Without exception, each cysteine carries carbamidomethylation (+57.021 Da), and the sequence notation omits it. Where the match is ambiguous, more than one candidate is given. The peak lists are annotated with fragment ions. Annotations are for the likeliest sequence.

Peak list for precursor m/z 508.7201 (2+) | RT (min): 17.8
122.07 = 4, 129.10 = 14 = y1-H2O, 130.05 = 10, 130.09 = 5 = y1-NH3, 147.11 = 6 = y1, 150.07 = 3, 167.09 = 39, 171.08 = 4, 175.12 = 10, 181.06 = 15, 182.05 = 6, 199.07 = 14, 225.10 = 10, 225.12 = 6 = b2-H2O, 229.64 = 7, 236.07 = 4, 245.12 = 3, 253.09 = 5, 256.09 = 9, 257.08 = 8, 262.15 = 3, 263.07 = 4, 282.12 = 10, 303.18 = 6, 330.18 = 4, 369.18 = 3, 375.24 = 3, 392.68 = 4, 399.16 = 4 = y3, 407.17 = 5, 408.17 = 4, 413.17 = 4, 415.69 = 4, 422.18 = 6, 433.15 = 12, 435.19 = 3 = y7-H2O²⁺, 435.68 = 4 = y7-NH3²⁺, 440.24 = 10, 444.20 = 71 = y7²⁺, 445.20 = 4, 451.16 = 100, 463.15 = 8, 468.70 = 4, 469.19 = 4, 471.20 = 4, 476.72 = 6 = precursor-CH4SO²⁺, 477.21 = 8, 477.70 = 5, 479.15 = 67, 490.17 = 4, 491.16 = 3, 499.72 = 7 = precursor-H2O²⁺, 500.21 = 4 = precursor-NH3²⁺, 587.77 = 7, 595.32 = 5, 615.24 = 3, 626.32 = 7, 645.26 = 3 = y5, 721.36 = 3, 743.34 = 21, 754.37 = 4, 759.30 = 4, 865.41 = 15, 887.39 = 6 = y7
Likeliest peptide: ELEVM(ox)T(ph)AK (0.45); alternatively DM(ox)QWHQR (0.20)
The fragments do not clearly separate these candidates.
Precursor neutral mass: 1015.426 Da

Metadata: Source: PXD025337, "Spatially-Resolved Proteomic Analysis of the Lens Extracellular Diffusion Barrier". The origin of the sample is Bos taurus. The sample: material: lens cortex (laser capture microdissected). The sample was digested using trypsin. Data were collected with HCD fragmentation on Q Exactive Plus.